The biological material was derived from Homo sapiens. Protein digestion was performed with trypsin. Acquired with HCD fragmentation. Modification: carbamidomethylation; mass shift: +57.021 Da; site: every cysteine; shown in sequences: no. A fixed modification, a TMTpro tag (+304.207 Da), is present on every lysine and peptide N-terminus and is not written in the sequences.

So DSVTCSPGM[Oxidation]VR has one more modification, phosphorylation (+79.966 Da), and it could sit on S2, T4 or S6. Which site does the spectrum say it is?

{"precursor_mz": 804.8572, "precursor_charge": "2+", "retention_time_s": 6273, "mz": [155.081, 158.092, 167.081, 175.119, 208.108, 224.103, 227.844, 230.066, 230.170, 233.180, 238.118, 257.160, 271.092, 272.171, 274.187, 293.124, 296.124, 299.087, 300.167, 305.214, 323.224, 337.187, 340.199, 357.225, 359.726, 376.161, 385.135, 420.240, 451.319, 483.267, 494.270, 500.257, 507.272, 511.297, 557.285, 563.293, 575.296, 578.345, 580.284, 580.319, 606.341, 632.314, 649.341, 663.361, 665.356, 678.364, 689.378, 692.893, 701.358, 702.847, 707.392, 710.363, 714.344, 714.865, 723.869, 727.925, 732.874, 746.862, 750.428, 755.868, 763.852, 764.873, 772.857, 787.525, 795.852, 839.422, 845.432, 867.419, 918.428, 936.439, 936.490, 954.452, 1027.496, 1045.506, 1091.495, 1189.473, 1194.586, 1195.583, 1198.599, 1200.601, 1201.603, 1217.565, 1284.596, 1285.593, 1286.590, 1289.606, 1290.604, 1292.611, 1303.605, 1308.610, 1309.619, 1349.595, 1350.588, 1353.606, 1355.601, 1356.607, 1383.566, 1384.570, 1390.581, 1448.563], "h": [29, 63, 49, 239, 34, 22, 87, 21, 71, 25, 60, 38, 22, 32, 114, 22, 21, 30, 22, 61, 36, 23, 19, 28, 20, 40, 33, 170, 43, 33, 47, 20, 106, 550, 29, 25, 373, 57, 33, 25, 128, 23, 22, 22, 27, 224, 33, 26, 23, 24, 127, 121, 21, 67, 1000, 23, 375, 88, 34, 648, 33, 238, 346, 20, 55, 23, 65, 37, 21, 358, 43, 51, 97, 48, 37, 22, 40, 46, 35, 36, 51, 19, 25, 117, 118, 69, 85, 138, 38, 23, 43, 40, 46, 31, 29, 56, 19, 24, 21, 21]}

Ion evidence (b4 at 707.392 and b5 at 867.419) fits S6, not T4. The assignment to S6 agrees with b2 at 507.272, b3 at 606.341 and b4 at 707.392, while the assignment to S2 does not. The site is S6: DSVTCS[Phospho]PGM[Oxidation]VR.

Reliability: high
Fragment matches:
y1	175.119
y2	274.187
y5	575.296
y10	1189.473
b1	420.240
b2	507.272
b3	606.341
b4	707.392
b5	867.419
y1-NH3	158.092
y2-NH3	257.160
y3-CH4SO	357.225
y5-CH4SO	511.297
y10-H3PO4	1091.495
b4-H2O	689.378
b6-H3PO4	936.439
a3	578.345
a5	839.422
p-H3PO4++	755.868
p-CH4SO++	772.857
p-H2O++	795.852
cleaved tag	305.214